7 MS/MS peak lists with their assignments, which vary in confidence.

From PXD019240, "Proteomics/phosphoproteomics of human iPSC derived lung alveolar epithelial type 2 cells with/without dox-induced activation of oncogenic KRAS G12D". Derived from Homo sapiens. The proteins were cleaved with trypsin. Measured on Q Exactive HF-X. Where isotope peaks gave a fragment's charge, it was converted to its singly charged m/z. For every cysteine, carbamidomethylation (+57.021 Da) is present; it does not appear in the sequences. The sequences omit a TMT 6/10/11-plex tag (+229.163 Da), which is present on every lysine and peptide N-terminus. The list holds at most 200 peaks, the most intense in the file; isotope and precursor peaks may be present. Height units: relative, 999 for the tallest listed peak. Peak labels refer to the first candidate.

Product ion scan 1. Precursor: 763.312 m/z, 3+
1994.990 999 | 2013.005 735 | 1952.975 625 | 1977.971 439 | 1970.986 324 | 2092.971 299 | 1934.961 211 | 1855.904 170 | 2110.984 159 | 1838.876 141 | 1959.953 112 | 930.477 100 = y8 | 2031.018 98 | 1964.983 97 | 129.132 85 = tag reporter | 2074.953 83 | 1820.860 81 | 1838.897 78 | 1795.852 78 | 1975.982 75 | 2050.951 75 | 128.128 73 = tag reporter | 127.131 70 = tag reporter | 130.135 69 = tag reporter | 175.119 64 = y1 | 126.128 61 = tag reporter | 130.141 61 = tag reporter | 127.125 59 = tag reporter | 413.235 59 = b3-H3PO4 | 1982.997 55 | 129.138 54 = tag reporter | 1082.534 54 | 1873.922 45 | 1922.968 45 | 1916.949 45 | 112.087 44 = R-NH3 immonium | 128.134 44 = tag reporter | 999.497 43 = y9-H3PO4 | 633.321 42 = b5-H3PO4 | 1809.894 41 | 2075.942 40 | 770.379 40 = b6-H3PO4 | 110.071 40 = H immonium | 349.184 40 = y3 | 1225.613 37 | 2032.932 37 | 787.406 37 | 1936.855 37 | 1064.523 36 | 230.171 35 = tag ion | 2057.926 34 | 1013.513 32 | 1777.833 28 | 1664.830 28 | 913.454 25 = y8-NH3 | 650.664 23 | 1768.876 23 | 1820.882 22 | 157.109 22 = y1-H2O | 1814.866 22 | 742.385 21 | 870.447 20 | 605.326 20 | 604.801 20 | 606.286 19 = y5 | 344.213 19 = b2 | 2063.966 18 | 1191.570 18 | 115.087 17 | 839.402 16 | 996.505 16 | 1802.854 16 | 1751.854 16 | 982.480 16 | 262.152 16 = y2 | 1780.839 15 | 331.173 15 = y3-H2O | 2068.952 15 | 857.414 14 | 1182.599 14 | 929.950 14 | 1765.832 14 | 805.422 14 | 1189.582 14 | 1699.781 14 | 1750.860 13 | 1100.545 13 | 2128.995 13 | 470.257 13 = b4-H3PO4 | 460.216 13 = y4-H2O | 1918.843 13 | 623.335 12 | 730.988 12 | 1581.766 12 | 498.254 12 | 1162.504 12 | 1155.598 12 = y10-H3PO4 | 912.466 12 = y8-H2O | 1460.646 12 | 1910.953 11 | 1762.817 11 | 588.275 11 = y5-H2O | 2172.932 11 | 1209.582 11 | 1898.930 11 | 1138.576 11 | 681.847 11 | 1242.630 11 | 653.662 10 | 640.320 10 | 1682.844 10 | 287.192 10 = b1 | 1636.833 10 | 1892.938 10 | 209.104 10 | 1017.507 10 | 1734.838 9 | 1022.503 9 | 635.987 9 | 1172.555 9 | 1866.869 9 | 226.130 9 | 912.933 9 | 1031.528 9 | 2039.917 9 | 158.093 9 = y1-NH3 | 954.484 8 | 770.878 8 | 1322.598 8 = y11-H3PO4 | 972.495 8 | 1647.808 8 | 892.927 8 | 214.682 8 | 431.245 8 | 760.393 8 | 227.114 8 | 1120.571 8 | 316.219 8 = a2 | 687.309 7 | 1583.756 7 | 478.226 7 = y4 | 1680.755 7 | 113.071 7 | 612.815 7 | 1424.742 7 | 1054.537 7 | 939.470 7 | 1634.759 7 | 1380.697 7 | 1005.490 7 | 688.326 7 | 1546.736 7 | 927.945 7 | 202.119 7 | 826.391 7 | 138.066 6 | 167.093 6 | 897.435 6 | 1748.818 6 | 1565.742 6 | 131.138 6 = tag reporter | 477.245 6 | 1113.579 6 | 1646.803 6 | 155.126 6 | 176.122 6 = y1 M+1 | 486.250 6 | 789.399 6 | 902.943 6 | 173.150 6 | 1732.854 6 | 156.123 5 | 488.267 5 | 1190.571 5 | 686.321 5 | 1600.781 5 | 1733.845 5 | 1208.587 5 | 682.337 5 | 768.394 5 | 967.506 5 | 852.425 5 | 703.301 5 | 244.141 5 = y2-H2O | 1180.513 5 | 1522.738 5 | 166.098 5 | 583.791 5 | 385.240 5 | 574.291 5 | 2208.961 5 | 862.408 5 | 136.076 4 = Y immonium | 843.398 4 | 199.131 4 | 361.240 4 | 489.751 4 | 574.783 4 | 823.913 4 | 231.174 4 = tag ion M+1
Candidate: GGS(+79.97)GYHS(+79.97)RS(+79.97)PARQESSR
Match probability: 80%
Runners-up: GGS(+79.97)GY(+79.97)HSRS(+79.97)PARQESSR [5%]

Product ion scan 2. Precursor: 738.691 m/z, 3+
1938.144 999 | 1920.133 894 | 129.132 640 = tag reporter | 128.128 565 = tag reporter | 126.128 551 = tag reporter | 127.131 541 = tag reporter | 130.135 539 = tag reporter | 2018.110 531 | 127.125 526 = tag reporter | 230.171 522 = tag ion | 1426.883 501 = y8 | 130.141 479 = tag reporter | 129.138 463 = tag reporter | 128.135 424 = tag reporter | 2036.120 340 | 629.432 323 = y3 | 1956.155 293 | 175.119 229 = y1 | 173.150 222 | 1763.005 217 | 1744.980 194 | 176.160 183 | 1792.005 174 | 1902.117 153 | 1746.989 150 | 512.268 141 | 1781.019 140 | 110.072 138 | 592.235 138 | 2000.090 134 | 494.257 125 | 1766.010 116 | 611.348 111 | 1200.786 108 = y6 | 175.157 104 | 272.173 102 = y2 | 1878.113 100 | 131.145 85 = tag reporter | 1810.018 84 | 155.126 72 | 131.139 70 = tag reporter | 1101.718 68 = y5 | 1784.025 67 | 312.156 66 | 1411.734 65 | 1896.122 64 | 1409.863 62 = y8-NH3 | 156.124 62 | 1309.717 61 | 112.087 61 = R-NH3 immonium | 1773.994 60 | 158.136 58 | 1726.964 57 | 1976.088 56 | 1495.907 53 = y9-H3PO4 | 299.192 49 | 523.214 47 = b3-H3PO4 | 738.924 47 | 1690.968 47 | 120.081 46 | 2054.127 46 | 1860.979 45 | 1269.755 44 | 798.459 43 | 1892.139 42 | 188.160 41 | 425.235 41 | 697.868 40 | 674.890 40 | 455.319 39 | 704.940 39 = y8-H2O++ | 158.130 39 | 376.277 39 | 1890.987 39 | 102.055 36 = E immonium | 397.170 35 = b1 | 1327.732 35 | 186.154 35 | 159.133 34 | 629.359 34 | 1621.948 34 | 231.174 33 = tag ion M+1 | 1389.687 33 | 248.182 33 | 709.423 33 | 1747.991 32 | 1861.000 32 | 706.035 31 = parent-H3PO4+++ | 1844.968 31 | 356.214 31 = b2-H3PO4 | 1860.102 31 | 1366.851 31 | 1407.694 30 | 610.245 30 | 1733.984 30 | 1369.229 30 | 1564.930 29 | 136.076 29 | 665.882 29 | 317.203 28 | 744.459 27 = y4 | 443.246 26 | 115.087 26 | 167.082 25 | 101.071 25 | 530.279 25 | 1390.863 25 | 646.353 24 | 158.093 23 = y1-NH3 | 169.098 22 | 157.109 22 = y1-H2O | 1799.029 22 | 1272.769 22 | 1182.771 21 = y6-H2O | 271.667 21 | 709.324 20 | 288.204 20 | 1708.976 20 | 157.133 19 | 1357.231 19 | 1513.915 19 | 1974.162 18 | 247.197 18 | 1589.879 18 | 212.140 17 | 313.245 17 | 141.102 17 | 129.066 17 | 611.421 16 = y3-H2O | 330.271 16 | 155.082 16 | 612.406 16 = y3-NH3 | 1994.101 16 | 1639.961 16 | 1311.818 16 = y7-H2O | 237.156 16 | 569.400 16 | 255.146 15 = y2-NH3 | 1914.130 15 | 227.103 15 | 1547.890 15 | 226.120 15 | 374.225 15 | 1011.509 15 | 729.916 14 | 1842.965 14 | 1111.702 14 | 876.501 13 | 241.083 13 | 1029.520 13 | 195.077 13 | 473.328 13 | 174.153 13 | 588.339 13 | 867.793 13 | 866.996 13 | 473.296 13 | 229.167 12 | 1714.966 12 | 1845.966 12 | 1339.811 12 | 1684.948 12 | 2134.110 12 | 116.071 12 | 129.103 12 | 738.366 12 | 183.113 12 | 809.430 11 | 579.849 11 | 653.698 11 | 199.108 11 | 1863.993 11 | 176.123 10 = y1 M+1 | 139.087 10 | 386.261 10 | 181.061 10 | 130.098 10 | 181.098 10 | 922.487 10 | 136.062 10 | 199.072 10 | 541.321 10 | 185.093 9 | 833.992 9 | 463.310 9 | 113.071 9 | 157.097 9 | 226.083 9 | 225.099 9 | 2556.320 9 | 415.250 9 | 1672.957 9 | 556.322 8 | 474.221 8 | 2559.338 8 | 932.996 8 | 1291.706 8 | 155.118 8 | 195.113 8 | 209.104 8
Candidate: S(+79.97)GS(+79.97)S(+79.97)PEVKDKPR
Match probability: 98%
Mods: phosphorylation on S1, phosphorylation on S3 and phosphorylation on S4; Calculated mass: 2213.0504 Da; Explained intensity: 45%; Backbone bonds with an ion: 8 of 11; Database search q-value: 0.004

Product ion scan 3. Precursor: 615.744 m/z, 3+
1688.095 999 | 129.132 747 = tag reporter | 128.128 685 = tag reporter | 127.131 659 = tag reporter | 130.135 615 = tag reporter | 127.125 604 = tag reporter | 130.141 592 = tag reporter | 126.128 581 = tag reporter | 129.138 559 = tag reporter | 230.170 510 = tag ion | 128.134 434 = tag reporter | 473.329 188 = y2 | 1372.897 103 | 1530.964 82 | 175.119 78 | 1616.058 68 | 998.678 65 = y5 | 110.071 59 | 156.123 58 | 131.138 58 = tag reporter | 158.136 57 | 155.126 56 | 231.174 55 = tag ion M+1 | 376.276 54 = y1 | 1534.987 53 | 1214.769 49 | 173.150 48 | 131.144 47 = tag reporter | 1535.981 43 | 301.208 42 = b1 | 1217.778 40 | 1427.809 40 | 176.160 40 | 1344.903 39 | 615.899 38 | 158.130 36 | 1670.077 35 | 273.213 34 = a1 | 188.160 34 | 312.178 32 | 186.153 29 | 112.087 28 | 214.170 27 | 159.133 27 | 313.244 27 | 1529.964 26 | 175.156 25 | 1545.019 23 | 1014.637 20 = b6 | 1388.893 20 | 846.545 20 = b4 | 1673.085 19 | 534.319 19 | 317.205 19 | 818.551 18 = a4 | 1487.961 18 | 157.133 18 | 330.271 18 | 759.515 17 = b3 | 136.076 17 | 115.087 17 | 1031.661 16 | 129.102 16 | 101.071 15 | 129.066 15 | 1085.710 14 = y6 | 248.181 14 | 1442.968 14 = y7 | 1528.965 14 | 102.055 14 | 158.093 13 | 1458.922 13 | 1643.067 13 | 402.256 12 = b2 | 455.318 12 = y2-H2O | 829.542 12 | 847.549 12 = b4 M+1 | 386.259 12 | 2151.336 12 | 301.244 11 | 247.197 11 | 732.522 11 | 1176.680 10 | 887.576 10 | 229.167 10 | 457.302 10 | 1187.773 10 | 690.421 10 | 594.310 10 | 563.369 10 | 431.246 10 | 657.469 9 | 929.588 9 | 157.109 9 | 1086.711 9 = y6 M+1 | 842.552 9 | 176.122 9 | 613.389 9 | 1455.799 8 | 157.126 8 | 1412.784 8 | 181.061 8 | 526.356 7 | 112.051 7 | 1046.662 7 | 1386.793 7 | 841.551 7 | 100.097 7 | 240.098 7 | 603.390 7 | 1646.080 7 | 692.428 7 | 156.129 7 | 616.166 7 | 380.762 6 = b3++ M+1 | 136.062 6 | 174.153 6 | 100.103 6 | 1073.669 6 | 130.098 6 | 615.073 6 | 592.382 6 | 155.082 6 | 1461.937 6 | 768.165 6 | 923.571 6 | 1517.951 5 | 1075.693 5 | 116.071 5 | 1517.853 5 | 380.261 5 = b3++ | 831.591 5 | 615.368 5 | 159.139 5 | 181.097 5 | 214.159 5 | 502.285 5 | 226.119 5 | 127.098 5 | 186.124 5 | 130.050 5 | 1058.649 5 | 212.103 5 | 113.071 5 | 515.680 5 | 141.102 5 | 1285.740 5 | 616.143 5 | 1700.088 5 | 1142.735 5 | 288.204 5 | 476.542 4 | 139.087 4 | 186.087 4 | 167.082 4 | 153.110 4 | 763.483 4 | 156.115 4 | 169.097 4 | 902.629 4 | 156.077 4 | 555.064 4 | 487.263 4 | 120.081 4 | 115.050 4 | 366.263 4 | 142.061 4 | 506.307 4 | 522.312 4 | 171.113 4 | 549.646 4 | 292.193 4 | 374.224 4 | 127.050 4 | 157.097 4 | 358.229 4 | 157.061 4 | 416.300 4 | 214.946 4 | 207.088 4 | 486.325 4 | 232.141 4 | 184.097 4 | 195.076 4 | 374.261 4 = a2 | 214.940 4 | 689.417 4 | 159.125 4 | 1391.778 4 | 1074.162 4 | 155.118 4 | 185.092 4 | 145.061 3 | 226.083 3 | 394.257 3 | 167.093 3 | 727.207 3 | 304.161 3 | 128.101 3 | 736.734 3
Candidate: ATKSPAKPK at M+1
Match probability: 90%
Mods: only the fixed ones; Calculated mass: 1843.2066 Da; Explained intensity: 67%; Backbone bonds with an ion: 7 of 8; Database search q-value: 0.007

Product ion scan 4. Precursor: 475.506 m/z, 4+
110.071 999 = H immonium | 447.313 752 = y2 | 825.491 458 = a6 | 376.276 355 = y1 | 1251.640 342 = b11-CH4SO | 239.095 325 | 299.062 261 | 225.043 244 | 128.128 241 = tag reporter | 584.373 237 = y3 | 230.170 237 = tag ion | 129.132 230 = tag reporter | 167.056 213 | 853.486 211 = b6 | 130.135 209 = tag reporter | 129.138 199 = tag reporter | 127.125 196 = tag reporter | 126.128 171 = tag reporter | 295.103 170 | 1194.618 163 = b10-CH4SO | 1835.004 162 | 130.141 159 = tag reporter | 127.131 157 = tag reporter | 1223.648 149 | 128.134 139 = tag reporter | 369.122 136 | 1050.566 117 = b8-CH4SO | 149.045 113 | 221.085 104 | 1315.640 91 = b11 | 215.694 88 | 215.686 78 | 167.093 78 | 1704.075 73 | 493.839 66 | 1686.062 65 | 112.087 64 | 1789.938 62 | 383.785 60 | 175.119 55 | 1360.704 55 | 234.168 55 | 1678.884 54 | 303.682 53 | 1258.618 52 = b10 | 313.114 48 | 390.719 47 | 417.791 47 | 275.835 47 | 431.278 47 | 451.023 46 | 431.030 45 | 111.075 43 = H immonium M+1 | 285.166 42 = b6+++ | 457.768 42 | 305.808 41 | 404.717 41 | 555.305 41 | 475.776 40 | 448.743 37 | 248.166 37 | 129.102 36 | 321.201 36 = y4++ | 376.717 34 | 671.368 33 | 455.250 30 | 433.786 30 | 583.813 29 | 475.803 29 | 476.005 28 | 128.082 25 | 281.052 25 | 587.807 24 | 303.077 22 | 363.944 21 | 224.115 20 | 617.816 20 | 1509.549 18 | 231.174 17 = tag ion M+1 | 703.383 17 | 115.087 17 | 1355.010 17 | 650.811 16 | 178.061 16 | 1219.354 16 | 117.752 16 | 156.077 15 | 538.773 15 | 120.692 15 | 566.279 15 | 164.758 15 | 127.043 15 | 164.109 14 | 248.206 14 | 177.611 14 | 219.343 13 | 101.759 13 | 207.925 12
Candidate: STR(+28.03)GGHM(+15.99)NSGGHAK
Match probability: 35%

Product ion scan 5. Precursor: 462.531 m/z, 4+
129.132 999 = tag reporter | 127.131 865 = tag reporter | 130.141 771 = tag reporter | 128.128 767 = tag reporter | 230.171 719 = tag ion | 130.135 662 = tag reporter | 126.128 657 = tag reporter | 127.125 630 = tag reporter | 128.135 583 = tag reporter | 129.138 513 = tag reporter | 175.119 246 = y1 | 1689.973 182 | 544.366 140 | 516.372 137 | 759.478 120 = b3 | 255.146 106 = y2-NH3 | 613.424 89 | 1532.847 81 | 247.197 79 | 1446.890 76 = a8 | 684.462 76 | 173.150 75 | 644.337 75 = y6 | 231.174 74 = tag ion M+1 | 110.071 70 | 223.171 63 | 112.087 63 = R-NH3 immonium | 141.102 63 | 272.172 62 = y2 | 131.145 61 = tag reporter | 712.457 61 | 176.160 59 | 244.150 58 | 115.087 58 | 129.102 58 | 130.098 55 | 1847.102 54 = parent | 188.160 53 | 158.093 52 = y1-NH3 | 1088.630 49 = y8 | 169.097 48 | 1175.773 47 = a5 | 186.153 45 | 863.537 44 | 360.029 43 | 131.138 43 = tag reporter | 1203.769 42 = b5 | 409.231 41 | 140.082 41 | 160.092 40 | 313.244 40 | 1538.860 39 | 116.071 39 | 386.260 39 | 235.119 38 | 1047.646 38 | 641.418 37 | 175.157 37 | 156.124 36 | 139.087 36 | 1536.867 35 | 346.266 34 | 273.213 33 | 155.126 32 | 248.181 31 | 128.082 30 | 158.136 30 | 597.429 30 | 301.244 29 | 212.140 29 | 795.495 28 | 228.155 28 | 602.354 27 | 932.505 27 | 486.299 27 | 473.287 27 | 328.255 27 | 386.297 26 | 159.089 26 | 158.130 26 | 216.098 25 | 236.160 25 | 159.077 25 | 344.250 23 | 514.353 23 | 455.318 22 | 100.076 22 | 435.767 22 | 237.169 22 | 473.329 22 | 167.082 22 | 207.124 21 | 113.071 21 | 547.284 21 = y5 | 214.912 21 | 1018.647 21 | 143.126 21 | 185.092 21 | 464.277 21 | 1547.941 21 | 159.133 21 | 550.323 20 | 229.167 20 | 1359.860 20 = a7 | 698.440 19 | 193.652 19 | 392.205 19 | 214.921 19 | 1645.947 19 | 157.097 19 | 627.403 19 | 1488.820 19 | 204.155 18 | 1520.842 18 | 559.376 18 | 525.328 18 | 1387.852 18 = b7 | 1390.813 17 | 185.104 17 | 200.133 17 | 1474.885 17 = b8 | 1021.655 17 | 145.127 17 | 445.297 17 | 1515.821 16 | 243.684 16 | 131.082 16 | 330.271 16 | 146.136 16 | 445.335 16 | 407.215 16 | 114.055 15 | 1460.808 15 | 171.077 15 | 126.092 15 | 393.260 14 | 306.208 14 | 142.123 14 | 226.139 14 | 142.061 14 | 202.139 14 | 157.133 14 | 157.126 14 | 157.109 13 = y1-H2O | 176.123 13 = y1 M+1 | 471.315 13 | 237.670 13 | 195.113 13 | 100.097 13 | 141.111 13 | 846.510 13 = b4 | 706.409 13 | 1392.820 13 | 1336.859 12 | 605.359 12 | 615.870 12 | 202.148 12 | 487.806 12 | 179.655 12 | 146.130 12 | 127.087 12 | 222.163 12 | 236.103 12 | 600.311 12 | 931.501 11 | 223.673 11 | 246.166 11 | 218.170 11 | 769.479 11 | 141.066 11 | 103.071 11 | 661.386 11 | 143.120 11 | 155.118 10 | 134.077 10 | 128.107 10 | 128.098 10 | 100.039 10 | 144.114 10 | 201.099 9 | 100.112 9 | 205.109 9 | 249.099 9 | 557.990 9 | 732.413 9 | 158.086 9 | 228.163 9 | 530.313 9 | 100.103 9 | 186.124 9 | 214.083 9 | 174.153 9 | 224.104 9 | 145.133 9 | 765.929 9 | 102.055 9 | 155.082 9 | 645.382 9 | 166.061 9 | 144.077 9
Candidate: GKDSKPSSTPR
Match probability: 98%
Mods: only the fixed ones; Calculated mass: 1846.0881 Da; Explained intensity: 66%; Backbone bonds with an ion: 8 of 10

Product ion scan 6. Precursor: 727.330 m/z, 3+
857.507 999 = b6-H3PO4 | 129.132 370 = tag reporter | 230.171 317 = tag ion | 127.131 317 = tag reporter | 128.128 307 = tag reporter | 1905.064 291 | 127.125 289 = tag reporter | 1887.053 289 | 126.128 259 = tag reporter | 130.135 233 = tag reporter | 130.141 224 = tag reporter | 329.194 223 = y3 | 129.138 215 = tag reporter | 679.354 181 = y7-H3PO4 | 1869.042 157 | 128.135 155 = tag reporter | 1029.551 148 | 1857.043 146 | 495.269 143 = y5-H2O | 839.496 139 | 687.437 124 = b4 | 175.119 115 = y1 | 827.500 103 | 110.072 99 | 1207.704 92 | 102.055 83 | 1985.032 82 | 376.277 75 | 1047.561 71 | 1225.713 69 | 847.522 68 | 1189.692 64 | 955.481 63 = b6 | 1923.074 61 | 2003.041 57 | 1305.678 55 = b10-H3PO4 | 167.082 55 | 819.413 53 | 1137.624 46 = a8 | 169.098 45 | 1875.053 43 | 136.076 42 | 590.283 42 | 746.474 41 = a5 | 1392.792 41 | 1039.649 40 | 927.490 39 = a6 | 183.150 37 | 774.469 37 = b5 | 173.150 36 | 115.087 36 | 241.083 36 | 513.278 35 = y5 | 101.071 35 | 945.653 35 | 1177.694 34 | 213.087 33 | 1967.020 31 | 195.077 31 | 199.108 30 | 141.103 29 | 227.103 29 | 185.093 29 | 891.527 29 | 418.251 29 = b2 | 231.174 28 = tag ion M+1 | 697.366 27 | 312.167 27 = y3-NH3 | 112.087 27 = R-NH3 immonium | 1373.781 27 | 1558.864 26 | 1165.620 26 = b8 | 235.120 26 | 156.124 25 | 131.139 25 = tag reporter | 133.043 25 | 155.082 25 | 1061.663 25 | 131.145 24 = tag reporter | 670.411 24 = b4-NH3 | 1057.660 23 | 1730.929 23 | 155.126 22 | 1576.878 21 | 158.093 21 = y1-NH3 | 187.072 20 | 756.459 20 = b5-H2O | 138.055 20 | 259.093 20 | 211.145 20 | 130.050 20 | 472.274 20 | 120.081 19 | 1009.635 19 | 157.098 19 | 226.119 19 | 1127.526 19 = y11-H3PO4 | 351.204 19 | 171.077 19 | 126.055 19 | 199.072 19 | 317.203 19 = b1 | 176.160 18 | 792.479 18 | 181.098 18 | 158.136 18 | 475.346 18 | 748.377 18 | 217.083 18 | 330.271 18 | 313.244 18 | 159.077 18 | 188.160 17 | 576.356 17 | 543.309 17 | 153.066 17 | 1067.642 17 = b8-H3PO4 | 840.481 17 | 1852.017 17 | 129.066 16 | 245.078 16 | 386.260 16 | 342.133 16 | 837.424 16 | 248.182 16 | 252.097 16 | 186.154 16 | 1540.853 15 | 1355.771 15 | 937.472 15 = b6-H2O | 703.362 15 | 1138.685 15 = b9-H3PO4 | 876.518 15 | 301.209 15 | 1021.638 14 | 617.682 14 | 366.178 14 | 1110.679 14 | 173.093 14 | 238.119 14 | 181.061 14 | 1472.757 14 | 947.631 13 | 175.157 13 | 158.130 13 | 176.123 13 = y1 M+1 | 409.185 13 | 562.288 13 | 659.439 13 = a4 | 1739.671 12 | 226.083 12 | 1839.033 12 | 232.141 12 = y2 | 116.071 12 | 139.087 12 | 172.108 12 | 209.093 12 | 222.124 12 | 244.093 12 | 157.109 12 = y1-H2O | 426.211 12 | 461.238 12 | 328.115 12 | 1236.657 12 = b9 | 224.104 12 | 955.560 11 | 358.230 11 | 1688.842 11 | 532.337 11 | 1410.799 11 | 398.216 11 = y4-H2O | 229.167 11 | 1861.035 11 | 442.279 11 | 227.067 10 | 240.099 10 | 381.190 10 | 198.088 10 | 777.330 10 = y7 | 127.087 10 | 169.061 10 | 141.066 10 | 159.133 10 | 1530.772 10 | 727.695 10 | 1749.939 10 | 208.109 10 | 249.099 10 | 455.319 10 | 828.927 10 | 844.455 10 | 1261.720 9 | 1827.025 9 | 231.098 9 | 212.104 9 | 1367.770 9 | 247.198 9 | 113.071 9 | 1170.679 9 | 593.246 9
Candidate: STLRST(+79.97)PLAS(+79.97)PS(+79.97)PSPGR
Match probability: 70%
Runners-up: STLRST(+79.97)PLAS(+79.97)PSPS(+79.97)PGR [25%]

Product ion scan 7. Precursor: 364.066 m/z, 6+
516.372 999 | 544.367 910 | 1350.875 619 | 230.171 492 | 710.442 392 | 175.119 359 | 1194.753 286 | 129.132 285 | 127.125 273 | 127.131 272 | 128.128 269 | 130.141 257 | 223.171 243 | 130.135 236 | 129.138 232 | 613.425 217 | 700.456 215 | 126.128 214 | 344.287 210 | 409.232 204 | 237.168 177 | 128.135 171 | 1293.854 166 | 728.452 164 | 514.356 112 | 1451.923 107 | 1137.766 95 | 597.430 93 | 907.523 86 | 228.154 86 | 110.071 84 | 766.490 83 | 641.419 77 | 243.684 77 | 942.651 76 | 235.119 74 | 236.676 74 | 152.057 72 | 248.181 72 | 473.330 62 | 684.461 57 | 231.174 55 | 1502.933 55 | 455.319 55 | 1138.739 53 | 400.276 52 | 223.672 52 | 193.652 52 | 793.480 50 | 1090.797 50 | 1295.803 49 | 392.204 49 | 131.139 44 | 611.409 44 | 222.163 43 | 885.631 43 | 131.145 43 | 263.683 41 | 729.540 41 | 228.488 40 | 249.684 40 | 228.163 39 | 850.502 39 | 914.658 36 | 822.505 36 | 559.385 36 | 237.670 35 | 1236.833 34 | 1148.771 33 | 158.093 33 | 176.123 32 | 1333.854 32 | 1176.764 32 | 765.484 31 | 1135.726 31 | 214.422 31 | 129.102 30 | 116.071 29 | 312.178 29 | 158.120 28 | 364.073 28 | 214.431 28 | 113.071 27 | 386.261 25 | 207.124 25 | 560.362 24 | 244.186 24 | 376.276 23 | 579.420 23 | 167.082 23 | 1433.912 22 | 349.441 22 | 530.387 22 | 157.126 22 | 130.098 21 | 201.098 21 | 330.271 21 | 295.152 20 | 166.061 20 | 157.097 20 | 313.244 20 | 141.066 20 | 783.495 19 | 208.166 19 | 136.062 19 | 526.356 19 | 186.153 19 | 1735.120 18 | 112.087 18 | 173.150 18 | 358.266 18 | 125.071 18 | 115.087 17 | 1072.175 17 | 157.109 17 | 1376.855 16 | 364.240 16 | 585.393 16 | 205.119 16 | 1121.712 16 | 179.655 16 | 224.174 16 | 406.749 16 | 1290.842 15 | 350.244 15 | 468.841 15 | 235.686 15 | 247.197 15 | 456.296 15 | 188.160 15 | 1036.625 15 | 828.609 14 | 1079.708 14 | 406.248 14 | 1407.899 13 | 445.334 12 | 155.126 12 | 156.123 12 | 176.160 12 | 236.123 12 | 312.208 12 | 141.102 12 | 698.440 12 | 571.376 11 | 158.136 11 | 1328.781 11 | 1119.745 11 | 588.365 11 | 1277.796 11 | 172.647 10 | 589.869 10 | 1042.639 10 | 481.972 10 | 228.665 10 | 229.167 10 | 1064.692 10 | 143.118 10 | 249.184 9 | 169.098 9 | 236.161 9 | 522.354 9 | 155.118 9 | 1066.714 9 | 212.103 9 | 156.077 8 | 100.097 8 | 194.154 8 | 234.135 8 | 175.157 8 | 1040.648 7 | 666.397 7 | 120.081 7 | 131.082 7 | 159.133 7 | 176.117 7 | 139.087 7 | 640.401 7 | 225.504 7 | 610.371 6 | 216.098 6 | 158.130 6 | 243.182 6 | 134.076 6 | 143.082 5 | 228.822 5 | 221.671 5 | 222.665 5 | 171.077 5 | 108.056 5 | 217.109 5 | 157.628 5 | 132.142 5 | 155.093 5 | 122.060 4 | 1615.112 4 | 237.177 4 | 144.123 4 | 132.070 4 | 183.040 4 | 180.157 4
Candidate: no confident match